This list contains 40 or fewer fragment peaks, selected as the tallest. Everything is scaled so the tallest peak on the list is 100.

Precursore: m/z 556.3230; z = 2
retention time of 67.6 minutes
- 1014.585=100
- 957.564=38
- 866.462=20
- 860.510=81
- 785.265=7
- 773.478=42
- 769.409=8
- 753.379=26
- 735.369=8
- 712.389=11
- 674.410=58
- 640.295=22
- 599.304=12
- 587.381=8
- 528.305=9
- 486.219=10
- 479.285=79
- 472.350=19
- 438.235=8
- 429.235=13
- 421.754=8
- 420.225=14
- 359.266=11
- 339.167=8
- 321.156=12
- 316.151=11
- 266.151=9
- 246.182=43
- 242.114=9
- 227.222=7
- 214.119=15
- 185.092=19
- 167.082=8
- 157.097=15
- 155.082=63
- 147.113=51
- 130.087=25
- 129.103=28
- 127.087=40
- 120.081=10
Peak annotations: 147.113 -> y(1)+ | 246.182 -> y(2)+ | 359.266 -> y(3)+ | 472.350 -> y(4)+ | 587.381 -> y(5)+ | 674.410 -> y(6)+ | 773.478 -> y(7)+ | 860.510 -> y(8)+ | 957.564 -> y(9)+ | 479.285 -> y(9)++ | 1014.585 -> y(10)+ | 155.082 -> b(2)+ | 339.167 -> b(4)+ | 438.235 -> b(5)+ | 640.295 -> b(7)+ | 753.379 -> b(8)+ | 866.462 -> b(9)+ | 129.103 -> y(1)-H2O+ | 130.087 -> y(1)-NH3+ | 421.754 -> y(8)-H2O++ | 321.156 -> b(4)-H2O+ | 420.225 -> b(5)-H2O+ | 735.369 -> b(8)-H2O+ | 127.087 -> a(2)+ | 157.097 -> internal PS-CO | 167.082 -> internal PS-H2O | 185.092 -> internal PS | 242.114 -> internal GPS | 316.151 -> internal SDL | 429.235 -> internal SDLI | 486.219 -> internal PSVSD | 599.304 -> internal PSVSDL
Possible identities: {"PGPSVSDLIVK": 0.99}
Elemental formula: C50H86N12O16
Theoretical neutral mass: 1110.6285 Da
Explained intensity: 92%
Backbone bonds with an ion: 10 of 10
Taxon: Danio rerio

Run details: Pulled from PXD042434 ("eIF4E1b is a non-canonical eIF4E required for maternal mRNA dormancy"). Organism(s): Danio rerio. The proteins were cleaved with trypsin. Fragmentation was carried out by HCD.